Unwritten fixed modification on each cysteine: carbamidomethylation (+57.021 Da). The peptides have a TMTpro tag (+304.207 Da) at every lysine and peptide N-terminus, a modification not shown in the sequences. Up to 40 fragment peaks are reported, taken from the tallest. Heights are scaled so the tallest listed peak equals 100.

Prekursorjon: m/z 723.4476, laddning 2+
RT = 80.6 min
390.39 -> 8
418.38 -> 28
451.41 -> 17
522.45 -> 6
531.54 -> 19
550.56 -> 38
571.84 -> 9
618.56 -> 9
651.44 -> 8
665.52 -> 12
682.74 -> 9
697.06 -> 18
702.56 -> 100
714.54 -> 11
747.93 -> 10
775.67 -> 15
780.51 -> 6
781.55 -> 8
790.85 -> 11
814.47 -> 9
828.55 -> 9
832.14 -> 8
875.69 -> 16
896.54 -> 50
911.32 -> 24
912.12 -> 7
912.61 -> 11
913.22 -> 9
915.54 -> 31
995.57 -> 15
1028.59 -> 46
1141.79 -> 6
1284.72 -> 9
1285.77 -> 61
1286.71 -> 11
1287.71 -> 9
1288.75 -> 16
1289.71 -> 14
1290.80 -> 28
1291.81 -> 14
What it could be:
1. IISYDVK (0.99)
Monoisotopic mass: 1444.8787 Da
Error: +1.4 ppm
Share of listed intensity explained: 40%
Bond coverage: 6 of 6
Protein match: N-acylneuraminate cytidylyltransferase (Cmas, Q99KK2)
Location: 298-304
Organism: Mus musculus
Neutral mass: 1444.881 Da
Order not shown by the fragments: none
Fragment matches: [(451.41, "y1+"), (550.56, "y2+"), (665.52, "y3+"), (828.55, "y4+"), (915.54, "y5+"), (1028.59, "y6+"), (418.38, "b1+"), (531.54, "b2+"), (618.56, "b3+"), (781.55, "b4+"), (896.54, "b5+"), (995.57, "b6+"), (390.39, "a1+"), (714.54, "p-H2O++")]

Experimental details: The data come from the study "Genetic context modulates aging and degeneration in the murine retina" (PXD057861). Origin (species): Mus musculus. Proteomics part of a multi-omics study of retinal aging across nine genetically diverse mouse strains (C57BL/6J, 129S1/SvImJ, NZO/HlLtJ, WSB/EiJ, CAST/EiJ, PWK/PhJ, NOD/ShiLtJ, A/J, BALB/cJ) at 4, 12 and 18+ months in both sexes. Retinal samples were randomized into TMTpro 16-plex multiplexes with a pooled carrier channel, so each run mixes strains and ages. Sample details: material: retina; mixed conditions: nine mouse strains at 4, 12 and 18 months, both sexes, plus pooled carrier channel. Digestion enzyme: trypsin. Data were collected with CID fragmentation on Orbitrap Eclipse. Fragments were measured at unit resolution, so match them within 0.5 m/z.